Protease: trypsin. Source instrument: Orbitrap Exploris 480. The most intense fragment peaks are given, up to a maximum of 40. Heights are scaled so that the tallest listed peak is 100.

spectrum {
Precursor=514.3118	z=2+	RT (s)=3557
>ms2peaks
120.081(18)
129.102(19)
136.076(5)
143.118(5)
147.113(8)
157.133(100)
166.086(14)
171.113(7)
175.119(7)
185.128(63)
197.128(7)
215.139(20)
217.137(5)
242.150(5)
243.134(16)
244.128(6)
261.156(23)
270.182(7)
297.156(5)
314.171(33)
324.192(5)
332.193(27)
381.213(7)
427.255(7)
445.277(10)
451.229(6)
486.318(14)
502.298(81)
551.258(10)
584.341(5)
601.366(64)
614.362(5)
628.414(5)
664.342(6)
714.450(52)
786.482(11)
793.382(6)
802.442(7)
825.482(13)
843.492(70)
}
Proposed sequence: ALELVGLANK
Match probability: 0.99
Theoretical neutral mass: 1026.6073 Da | Precursor error: +1.7 ppm | Bond coverage: 8 of 9 | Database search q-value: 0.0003 | Observed mass: 1026.609 Da | Order not shown by the fragments: A1-L2
Marked peaks:
  157.133 a2
  502.298 y5
  843.492 y8
  601.366 y6
  185.128 b2
  714.450 y7
  314.171 b3
  332.193 y3
  261.156 y2
  215.139 int. LE-28
  129.102 y1-18
  243.134 int. LE
  825.482 y8-18
  445.277 y4
  147.113 y1
  427.255 b4
  171.113 int. GL
  270.182 int. LVG
  244.128 y2-17
  242.150 int. GLA
  584.341 y6-17
  143.118 int. GL-28